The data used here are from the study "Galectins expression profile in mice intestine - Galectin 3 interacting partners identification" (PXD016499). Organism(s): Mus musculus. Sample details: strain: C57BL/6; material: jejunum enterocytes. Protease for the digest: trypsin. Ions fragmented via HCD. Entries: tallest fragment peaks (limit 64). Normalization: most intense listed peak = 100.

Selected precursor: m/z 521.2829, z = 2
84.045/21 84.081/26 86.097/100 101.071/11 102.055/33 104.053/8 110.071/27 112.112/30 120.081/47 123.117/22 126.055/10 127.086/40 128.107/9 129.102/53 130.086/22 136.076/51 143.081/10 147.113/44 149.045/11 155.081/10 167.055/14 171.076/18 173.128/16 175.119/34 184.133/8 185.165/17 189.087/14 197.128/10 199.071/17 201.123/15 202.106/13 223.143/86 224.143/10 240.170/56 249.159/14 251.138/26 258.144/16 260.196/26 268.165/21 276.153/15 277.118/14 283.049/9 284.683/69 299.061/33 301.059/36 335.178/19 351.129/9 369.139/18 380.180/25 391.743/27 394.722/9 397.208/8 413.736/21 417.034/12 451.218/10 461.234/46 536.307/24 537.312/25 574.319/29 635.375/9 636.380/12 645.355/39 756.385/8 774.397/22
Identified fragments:
- y1 +K, 147.11
- y2 +E, 276.15
- y4 +GQ, 461.23
- y5 +L, 574.32
- y6 +A, 645.36
- y7 +E, 774.40
- b1 +(+26.02)-Q, 155.08
- b2 +L, 268.17
- b3 +E, 397.21
- y1-H2O, 129.10
- y1-NH3, 130.09
- y2-H2O, 258.14
- y7-H2O, 756.39
- b2-NH3, 251.14
- b3-NH3, 380.18
- b4-NH3, 451.22
- a1, 127.09
- a2, 240.17
- imm(E-H2O), 84.05
- imm(K-NH3), 84.08
- imm(L/I), 86.10
- imm(Q), 101.07
- imm(E), 102.06
Peptide: (+26.02)-QLEALGQEK
P(correct): 0.80
Observed mass: 1040.551 Da